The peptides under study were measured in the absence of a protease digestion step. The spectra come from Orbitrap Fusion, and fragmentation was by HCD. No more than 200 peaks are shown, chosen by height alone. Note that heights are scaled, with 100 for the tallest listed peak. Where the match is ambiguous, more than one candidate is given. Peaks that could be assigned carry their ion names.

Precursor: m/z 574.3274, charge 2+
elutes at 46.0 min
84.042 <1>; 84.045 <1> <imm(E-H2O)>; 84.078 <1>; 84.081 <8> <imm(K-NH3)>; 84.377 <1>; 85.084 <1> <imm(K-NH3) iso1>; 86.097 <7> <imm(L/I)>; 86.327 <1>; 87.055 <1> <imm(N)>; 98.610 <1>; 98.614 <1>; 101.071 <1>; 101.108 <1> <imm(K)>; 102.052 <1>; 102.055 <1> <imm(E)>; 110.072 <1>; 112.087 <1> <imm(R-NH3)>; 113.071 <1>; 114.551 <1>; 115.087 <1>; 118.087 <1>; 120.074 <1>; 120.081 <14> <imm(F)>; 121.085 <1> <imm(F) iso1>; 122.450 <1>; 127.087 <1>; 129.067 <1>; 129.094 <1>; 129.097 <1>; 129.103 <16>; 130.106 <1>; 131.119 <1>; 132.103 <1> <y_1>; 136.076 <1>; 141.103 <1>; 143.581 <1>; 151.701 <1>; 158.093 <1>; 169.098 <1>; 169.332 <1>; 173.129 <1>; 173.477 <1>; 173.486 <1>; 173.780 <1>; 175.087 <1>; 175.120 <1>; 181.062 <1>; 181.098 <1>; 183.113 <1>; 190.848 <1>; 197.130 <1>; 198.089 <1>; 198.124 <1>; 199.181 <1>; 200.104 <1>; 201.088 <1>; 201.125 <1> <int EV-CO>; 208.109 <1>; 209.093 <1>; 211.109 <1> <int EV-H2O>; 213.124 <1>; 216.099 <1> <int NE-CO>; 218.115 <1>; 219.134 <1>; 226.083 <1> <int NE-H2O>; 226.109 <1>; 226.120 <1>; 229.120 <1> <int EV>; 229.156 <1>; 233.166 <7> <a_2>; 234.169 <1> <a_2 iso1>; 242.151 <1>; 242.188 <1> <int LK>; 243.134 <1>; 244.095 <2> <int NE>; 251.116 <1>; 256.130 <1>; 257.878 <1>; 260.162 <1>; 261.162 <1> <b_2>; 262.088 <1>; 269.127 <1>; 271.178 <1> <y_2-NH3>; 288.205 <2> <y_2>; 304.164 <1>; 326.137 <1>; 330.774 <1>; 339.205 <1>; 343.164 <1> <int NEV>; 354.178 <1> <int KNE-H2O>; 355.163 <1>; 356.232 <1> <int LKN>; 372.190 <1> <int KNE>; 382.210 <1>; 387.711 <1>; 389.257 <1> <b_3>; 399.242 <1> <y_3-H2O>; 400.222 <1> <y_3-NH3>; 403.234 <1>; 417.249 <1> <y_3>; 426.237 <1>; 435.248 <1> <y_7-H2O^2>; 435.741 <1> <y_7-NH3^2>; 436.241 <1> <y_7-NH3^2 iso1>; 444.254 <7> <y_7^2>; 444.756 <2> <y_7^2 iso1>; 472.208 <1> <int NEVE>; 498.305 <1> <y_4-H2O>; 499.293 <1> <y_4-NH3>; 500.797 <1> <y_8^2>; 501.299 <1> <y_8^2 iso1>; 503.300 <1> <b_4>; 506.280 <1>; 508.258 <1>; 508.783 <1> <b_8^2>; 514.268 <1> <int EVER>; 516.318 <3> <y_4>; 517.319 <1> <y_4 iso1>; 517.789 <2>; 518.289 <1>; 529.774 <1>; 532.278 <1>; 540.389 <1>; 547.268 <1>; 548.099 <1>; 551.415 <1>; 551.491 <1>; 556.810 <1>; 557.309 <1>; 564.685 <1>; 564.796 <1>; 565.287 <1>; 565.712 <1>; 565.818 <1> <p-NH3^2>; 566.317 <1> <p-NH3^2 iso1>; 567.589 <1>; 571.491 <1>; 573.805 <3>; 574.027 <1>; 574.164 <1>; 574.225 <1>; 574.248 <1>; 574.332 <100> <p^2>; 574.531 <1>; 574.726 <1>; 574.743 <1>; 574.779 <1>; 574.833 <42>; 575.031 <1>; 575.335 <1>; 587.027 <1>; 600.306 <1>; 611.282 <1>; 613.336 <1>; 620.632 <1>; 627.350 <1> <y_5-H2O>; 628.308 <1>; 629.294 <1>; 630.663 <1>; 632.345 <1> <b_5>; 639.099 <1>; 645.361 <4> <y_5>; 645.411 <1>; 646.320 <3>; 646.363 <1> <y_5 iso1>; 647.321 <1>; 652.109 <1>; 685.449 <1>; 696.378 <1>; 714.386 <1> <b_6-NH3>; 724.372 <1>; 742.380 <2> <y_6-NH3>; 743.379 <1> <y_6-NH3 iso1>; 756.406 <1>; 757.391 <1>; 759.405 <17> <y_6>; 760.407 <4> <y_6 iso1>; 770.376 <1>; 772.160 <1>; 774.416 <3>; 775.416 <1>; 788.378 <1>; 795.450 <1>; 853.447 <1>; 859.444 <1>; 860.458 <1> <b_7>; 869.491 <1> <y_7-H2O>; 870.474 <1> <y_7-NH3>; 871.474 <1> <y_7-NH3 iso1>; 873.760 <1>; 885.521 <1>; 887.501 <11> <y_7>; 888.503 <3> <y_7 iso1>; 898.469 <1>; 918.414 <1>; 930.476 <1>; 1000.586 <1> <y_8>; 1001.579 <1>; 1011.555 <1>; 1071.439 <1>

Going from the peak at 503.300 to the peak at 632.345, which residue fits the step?
Taking the difference yields 129.045, in agreement with glutamate (E), residue mass 129.043.

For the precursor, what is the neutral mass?
1146.640 Da, i.e. (m/z − 1.00728) × 2.

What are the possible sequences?
FLKNEVERL [firm, 99%]

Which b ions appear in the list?
b2, b3, b4, b5, b7 and b8.

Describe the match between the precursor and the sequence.
Against the calculated m/z of 574.3271, the error is +0.5 ppm.

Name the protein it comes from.
Coiled-coil domain-containing protein 6 (CCDC6, Q16204), residues 264 to 272.

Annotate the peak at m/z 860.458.
The peak at m/z 860.458 is the ion b_7, which here means the first 7 residues (FLKNEVE), charge 1+.